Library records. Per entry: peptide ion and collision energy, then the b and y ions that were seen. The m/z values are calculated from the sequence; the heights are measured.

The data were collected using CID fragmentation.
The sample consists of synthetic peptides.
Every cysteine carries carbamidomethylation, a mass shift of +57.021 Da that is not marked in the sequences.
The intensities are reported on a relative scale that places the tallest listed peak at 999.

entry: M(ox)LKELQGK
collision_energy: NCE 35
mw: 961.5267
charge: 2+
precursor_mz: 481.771
MZ: [816.428,815.499,759.407,702.414,631.348,574.320,518.264,445.277,408.718,408.253,389.222,380.207,351.711,332.193,316.178,287.663,261.127,223.142,204.134,147.113]
intensity: [236,124,387,908,230,999,237,434,165,165,100,34,335,118,24,12,179,3,365,59]
annotation: ["b_7","y_7","b_6","y_6","b_5","y_5","b_4","y_4","b_7++","y_7++","b_3","b_6++","y_6++","y_3","b_5++","y_5++","b_2","y_4++","y_2","y_1"]

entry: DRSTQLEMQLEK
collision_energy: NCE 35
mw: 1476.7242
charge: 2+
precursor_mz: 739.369
MZ: [1331.626,1206.604,1202.583,1119.571,1089.499,1018.524,961.441,890.465,830.400,777.381,701.358,681.856,666.317,648.339,601.795,588.274,560.289,545.253,517.298,509.766,481.224,460.215,415.704,389.239,389.194,359.167,276.155,272.135]
intensity: [295,60,297,21,342,40,194,71,440,85,190,999,33,297,95,88,7,33,50,13,34,12,7,110,110,4,66,16]
annotation: ["b_11","y_10","b_10","y_9","b_9","y_8","b_8","y_7","b_7","y_6","b_6","y_11++","b_11++","y_5","b_10++","b_5","y_9++","b_9++","y_4","y_8++","b_8++","b_4","b_7++","y_3","y_6++","b_3","y_2","b_2"]

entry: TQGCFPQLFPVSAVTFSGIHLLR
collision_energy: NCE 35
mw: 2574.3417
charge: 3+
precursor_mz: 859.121
MZ: [1982.122,1643.927,1496.858,1433.688,1399.806,1362.651,1300.737,1275.619,1237.654,1213.705,1201.122,1176.551,1173.625,1145.114,1144.580,1142.668,1079.498,1065.099,1043.600,991.565,942.552,932.429,879.009,822.467,819.345,795.484,748.933,708.452,700.406,691.287,651.430,607.356,594.234,538.346,522.303,471.780,447.166,401.287,398.245,326.219,288.203,287.135]
intensity: [1,8,27,9,4,7,6,21,10,11,29,19,517,46,46,36,63,248,58,999,51,60,60,175,65,73,50,83,31,15,34,12,62,50,8,11,28,20,16,10,15,8]
annotation: ["y_18","y_15","y_14","b_13","y_13","b_12","y_12","b_11","y_22++","y_11","b_22++","b_10","y_21++","y_20++","b_21++","y_10","b_9","y_19++","y_9","y_18++","y_8","b_8","y_16++","y_15++","b_7","y_7","y_14++","y_6","y_13++","b_6","y_5","y_11++","b_5","y_4","y_9++","y_8++","b_4","y_3","y_7++","y_5++","y_2","b_3"]

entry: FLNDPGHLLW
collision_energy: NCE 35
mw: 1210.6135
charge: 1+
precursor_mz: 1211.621
MZ: [1064.552,1007.531,951.468,894.447,837.425,781.363,722.398,644.304,625.346,587.282,568.324,490.230,431.265]
intensity: [4,999,36,639,36,179,584,23,8,3,36,81,3]
annotation: ["y_9","b_9","y_8","b_8","y_7","b_7","y_6","b_6","y_5","b_5","y_4","b_4","y_3"]

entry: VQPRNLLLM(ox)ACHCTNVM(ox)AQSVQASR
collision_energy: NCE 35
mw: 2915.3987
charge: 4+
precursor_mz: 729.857
MZ: [1467.668,1312.686,1307.637,1296.617,1228.587,1218.566,1206.590,1179.053,1161.545,1152.656,1135.537,1092.547,1081.619,1071.507,1048.461,1035.989,993.478,991.919,962.471,939.784,934.583,918.401,912.937,897.098,885.759,882.882,864.747,855.915,846.443,821.499,819.394,812.713,805.392,802.867,786.371,775.406,774.699,757.360,737.004,725.376,708.415,699.310,690.995,661.615,656.847,654.322,647.347,641.983,612.603,608.960,603.798,595.331,588.924,576.832,560.315,546.777,541.313,537.263,497.243,483.920,481.288,467.795,461.247,423.725,411.253,388.206,333.188,325.187,324.177,298.169,280.661,262.151,241.148,231.127,228.134]
intensity: [2,35,4,9,37,9,16,47,33,13,112,13,32,280,59,571,310,51,999,135,90,233,713,209,652,96,108,276,427,125,306,103,104,126,692,389,281,274,55,2,773,424,513,158,172,201,799,863,265,157,72,207,77,52,486,110,81,75,203,96,41,42,457,76,48,46,131,35,30,33,35,55,21,13,37]
annotation: ["y_13","b_11","y_12","y_22++","b_21++","y_21++","y_11","b_20++","y_20++","b_10","b_19++","y_10","b_9","b_18++","y_18++","b_17++","y_9","y_17++","b_16++","y_24+++","b_8","y_16++","b_15++","y_23+++","b_23+++","y_15++","y_22+++","b_14++","y_8","b_7","b_21+++","y_21+++","b_13++","y_14++","b_20+++","y_7","y_20+++","b_19+++","y_19+++","b_12++","b_6","y_18+++","b_17+++","y_17+++","b_11++","y_12++","y_6","b_16+++","y_16+++","b_15+++","y_11++","b_5","y_15+++","b_10++","y_5","y_10++","b_9++","b_13+++","y_9++","b_12+++","b_4","b_8++","y_4","y_8++","b_7++","y_7++","y_3","b_3","y_6++","b_5++","y_5++","y_2","b_4++","y_4++","b_2"]

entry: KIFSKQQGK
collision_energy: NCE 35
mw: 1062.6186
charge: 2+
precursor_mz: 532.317
MZ: [935.531,917.520,860.499,822.447,732.440,675.378,604.382,588.346,476.287,468.269,460.251,459.264,411.727,389.255,338.193,332.193,294.677,242.186,204.134]
intensity: [472,152,63,999,77,303,161,126,217,691,165,196,237,68,24,42,24,115,36]
annotation: ["y_8","b_8","b_7","y_7","b_6","y_6","b_5","y_5","b_4","y_8++","y_4","b_8++","y_7++","b_3","y_6++","y_3","y_5++","b_2","y_2"]

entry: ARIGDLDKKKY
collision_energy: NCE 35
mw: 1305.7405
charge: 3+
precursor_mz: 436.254
MZ: [997.579,966.525,909.504,869.484,794.477,741.389,681.393,626.362,618.359,566.366,563.341,540.308,513.278,499.293,483.766,438.271,398.251,397.742,371.198,341.230,341.200,313.685,310.176,283.687,257.143,228.146,182.081,171.118]
intensity: [12,1,1,38,2,203,35,34,1,52,184,25,757,133,5,2,999,999,15,36,36,7,48,293,42,11,95,1]
annotation: ["b_9","y_8","y_7","b_8","y_6","b_7","y_5","b_6","y_10++","y_4","b_10++","y_9++","b_5","b_9++","y_8++","y_3","b_4","y_6++","b_7++","b_3","y_5++","b_6++","y_2","y_4++","b_5++","b_2","y_1","b_3++"]